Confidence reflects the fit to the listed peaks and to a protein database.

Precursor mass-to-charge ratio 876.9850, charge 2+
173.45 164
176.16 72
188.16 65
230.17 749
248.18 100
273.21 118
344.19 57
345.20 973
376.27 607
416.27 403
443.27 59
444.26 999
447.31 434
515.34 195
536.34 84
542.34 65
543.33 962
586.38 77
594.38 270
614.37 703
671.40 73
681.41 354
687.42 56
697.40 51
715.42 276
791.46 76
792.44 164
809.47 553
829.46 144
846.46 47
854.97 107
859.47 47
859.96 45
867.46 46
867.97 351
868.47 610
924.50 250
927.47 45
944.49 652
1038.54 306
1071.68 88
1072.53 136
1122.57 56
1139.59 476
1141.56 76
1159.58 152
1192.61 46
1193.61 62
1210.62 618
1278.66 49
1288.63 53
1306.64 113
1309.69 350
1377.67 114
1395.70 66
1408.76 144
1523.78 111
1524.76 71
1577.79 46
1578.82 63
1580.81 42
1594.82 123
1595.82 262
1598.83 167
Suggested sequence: [+229.1629]-DVVATNDQSFAK[+229.1629]
Reliability: 0.90
Mods: a TMT 6/10/11-plex tag on the N-terminus and a TMT 6/10/11-plex tag on K12
Formula: C71[13C]8H127N17[15N]2O25
Monoisotopic mass: 1751.9460 Da
Precursor mass error: +5.4 ppm
Explained intensity: 84%
Bonds covered: 11 of 11
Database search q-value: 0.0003
Measured neutral mass: 1751.955 Da
Order not fixed by the main ion series: none
Labelled peaks: 230.17: intact tag | 345.20: b(1)+ | 376.27: y(1)+ | 416.27: a(2)+ | 444.26: b(2)+ | 447.31: y(2)+ | 515.34: a(3)+ | 543.33: b(3)+ | 586.38: a(4)+ | 594.38: y(3)+ | 614.37: b(4)+ | 681.41: y(4)+ | 687.42: a(5)+ | 697.40: b(5)-H2O+ | 715.42: b(5)+ | 791.46: y(5)-H2O+ | 792.44: y(5)-NH3+ | 809.47: y(5)+ | 829.46: b(6)+ | 867.97: precursor-H2O++ | 868.47: precursor-NH3++ | 924.50: y(6)+ | 944.49: b(7)+ | 1038.54: y(7)+ | 1139.59: y(8)+ | 1141.56: b(9)-H2O+ | 1159.58: b(9)+ | 1192.61: y(9)-H2O+ | 1193.61: y(9)-H2O+ isotope | 1210.62: y(9)+ | 1278.66: a(10)+ | 1288.63: b(10)-H2O+ | 1306.64: b(10)+ | 1309.69: y(10)+ | 1377.67: b(11)+ | 1408.76: y(11)+

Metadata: The specimen is from Arabidopsis thaliana. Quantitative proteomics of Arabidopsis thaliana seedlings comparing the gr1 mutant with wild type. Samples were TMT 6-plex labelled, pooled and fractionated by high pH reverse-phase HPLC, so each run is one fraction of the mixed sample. The sample: material: seedling. The digest was prepared with trypsin. Instrument: Q Exactive; fragmentation: HCD.